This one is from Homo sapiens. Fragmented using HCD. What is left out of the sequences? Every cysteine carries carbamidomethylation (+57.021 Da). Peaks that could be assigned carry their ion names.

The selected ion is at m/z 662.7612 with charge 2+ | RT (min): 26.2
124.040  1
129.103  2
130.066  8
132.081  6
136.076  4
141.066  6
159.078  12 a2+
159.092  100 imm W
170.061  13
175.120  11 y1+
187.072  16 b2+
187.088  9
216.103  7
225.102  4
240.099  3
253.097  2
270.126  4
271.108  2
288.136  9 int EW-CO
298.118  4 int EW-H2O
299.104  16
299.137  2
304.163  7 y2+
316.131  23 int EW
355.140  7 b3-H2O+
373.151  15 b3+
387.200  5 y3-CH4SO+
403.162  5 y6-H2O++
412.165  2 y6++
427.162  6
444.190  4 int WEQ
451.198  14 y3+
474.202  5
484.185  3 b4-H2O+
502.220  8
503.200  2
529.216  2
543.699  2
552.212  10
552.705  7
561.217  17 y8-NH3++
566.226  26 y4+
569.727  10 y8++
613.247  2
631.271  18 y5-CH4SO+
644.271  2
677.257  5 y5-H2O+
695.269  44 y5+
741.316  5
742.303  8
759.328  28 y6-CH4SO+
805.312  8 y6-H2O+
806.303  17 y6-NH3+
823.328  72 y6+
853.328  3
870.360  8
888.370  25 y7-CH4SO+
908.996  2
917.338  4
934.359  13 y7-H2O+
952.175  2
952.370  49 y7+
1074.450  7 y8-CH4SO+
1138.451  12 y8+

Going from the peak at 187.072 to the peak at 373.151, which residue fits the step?
Taking the difference yields 186.079, in agreement with tryptophan (W), residue mass 186.079.

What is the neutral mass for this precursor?
Mass (neutral) 1323.508 Da, computed as (m/z − 1.00728) × 2.

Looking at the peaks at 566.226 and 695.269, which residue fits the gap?
The match is glutamate (E): gap 129.043, residue mass 129.043.

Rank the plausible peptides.
GEWEQEDM(+15.99)ER
Confidence in the match: very high

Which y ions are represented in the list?
y1, y2, y3, y4, y5, y6, y7 and y8.

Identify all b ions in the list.
b2 and b3.

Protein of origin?
Rho guanine nucleotide exchange factor 35 (ARHGEF35, A5YM69), residues 303 to 312; it is shared, with other genes numbering 1.